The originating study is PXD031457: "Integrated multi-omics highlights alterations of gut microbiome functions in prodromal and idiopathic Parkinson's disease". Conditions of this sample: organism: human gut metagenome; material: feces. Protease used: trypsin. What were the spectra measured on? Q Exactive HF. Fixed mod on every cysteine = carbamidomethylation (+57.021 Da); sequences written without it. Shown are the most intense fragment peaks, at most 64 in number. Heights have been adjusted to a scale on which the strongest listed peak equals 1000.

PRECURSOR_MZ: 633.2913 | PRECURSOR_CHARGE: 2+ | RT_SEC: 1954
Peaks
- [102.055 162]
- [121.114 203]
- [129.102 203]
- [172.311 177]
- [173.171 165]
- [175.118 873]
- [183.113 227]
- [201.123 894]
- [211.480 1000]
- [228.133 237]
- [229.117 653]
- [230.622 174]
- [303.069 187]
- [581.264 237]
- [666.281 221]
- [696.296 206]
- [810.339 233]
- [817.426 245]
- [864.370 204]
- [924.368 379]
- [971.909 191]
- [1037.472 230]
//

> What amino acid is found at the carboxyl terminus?
Arginine [R].

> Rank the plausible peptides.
{"EVINNDYNER": "99%"}

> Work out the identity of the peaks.
- 102.055: a1+
- 175.118: y1+
- 201.123: a2+
- 228.133: int. IN
- 229.117: b2+
- 581.264: y4+
- 696.296: y5+
- 810.339: y6+
- 924.368: y7+
- 1037.472: y8+

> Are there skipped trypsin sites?
No site was missed.